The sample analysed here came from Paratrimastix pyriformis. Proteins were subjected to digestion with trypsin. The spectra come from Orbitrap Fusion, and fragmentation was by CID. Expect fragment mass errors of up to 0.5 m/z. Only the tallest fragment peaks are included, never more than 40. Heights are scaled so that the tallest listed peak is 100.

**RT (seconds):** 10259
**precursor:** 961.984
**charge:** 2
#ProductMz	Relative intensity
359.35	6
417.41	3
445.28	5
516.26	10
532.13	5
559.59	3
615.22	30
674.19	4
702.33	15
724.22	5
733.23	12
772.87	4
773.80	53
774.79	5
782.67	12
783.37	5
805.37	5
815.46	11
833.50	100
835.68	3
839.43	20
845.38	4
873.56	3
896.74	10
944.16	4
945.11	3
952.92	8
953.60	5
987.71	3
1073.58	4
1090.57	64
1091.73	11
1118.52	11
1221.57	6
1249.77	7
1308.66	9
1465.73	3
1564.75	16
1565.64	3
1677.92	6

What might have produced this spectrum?
[TMT6plex]-SGAAVSMPGMMDTVLNL
Match probability: 0.99
Alternatives: none close

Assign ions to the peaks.
359.35: y3 | 417.41: a3 | 445.28: b3 | 516.26: b4 | 615.22: b5 | 702.33: b6 | 815.46: b7-H2O | 833.50: b7 | 952.92: prec-H2O++ | 987.71: b9 | 1073.58: y10-NH3 | 1090.57: y10 | 1091.73: y10 M+1 | 1118.52: b10 | 1249.77: b11 | 1308.66: y12 | 1465.73: b13 | 1564.75: b14 | 1565.64: b14 M+1 | 1677.92: b15